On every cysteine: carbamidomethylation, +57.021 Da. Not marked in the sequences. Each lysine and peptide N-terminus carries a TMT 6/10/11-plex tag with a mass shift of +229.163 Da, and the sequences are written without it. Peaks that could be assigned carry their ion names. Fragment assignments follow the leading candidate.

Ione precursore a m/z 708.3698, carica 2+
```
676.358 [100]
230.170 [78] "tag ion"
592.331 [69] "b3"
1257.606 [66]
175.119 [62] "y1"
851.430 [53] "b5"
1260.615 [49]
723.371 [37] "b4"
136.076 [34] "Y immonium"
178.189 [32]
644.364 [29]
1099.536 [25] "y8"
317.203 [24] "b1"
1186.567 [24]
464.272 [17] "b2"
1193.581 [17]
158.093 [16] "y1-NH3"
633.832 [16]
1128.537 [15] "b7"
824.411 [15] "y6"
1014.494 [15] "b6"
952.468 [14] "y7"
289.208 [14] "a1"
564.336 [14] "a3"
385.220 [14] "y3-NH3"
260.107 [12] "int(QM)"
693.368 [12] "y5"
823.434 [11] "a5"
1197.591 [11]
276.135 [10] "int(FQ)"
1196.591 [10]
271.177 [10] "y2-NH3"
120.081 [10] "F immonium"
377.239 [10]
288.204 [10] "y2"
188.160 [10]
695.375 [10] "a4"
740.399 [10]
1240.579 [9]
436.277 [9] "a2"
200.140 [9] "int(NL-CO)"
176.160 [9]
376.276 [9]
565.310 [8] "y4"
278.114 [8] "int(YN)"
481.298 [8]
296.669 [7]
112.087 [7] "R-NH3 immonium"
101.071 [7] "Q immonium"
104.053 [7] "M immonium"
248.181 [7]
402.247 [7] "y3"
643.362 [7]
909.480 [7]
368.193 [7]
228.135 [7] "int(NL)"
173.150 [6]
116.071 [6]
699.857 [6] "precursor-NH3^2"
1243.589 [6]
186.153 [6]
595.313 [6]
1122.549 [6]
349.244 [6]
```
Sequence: SFQMQYNLR [high, 99%]
PTMs: only the fixed ones
Elemental formula: C60[13C]4H99N16[15N]O17S
Theoretical neutral mass: 1414.7230 Da
Mass error: +1.4 ppm
Matched intensity: 58%
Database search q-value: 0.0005
Protein's organism: Homo sapiens
Stretches of unproven order: none

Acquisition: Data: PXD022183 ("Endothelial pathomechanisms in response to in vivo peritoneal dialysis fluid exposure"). Sample organism: Homo sapiens. Protease for the digest: trypsin. The fragmentation method was HCD, and the measurements were made on Q Exactive.